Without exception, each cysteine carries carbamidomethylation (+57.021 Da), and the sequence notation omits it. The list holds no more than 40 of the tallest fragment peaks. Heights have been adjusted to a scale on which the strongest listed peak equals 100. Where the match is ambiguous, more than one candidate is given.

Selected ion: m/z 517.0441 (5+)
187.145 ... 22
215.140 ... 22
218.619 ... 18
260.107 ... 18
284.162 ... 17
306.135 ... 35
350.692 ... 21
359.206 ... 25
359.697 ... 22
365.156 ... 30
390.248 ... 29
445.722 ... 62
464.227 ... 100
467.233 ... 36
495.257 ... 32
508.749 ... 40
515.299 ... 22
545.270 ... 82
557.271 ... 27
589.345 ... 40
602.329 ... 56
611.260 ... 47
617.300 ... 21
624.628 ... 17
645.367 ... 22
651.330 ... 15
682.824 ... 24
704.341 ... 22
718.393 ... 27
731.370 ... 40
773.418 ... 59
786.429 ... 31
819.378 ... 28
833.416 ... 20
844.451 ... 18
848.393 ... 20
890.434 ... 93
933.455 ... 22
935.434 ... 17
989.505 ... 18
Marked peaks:
m/z 306.135: b5 2+
m/z 350.692: y6-H2O 2+
m/z 359.697: y6 2+
m/z 365.156: b3
m/z 390.248: y3
m/z 445.722: y8 2+
m/z 464.227: b4
m/z 495.257: y9 2+
m/z 589.345: y5
m/z 611.260: b5
m/z 624.628: y17 3+
m/z 718.393: y6
m/z 833.416: y7
m/z 890.434: y8
m/z 989.505: y9
Candidate sequences:
#1 [Acetyl]-HQGVM[Oxidation]VGM[Oxidation]GQKDSYVGDEAQSKR: fairly high
Mods: acetylation on the N-terminus, oxidation on M5 and oxidation on M8; Intensity explained: 45%

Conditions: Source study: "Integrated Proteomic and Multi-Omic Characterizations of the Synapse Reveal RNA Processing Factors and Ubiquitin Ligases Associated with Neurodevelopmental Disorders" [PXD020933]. The study's record names Homo sapiens and Mus musculus. Conditions of this sample: material: cortex; genotype: wild type; treatment: immunoprecipitation with anti-CUL3; time: adult; extract: immunoprecipitate. Digested with trypsin. Tandem mass spectra were obtained on Q Exactive by means of HCD fragmentation.